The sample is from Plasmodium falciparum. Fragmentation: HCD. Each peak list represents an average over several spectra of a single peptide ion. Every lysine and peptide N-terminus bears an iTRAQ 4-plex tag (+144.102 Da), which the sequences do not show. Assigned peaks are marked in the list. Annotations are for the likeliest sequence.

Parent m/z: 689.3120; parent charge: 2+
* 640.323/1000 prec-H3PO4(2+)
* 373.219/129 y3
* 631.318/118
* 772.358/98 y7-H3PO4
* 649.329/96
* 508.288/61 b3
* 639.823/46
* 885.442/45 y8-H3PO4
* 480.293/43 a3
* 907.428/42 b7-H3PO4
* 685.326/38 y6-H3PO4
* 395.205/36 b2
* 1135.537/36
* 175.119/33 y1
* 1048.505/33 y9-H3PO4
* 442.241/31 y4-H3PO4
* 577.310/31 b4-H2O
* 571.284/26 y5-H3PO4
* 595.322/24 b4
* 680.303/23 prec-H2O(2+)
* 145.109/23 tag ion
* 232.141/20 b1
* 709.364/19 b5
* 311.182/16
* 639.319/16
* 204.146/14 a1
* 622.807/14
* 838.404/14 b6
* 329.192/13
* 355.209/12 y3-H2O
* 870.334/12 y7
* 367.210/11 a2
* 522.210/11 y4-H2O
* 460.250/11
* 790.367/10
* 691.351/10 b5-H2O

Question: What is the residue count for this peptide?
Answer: A total of 10 residues.

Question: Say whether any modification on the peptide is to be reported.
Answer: Yes, this peptide carries phosphorylation on S7.

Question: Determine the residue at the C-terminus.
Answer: Residue: arginine (R).

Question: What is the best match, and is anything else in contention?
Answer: SYLSNES(+79.97)PTR
ID confidence: very high, 99%
Alternatives: nothing close

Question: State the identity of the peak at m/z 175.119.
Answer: m/z 175.119: y1, the last residue (R), charge 1+.